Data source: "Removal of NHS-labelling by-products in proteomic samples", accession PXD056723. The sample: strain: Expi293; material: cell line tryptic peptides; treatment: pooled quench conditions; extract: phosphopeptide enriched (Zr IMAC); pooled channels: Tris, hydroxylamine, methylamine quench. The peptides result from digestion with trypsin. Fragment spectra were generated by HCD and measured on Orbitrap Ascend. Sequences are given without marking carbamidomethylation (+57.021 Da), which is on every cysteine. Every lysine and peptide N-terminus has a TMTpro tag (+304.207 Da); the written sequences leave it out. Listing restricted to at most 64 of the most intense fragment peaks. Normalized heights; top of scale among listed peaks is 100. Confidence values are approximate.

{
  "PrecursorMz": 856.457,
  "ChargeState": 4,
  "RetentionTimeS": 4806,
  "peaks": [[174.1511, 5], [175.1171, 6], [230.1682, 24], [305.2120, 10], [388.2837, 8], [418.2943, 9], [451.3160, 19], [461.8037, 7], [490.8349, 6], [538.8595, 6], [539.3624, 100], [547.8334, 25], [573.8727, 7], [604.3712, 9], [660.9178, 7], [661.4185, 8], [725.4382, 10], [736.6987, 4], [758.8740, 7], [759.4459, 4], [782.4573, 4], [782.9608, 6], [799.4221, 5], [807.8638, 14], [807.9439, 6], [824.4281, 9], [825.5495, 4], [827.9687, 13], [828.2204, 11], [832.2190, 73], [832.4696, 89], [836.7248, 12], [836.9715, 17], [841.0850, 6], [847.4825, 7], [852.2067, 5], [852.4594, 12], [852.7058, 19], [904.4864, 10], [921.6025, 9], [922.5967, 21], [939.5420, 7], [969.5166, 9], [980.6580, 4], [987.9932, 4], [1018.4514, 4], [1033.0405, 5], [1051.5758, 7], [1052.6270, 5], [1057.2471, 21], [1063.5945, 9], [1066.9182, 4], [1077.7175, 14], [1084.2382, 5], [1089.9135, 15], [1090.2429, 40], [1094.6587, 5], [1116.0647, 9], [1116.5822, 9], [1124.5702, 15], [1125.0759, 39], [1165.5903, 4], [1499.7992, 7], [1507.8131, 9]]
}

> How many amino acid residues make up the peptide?
18 residues in total.

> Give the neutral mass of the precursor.
The value is 3421.799 Da, the product of (m/z − 1.00728) and 4.

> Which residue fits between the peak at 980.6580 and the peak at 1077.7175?
For a gap of 97.0595, the match is proline (P), with residue mass 97.0528.

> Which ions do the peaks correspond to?
y4^2 (539.36) | b14-98^2 13C (1125.08) | b4^2 (547.83) | y1 (451.32) | precursor-17^4 13C2 (852.71) | b14-98^2 (1124.57) | y4 (1077.72) | precursor-17^4 13C (852.46) | intact tag (305.21) | b10^2 (904.49) | b7^2 (725.44) | b1 (418.29) | b5^2 (604.37) | b6^2 13C (661.42) | b6^2 (660.92) | y5-98^2 (573.87) | y3^2 (490.83) | b8^2 13C (782.96) | b4 (1094.66) | precursor-17^4 (852.21) | y8-18^2 (799.42) | b12^2 (1033.04) | y3 (980.66) | y8-98^2 (759.45) | b8^2 (782.46)

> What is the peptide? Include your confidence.
LKEDILENEDEQNS(ph)PPKK
Confidence: 99%
Competing matches: none close

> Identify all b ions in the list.
b1, b4, b5, b6, b7, b8, b10 and b12.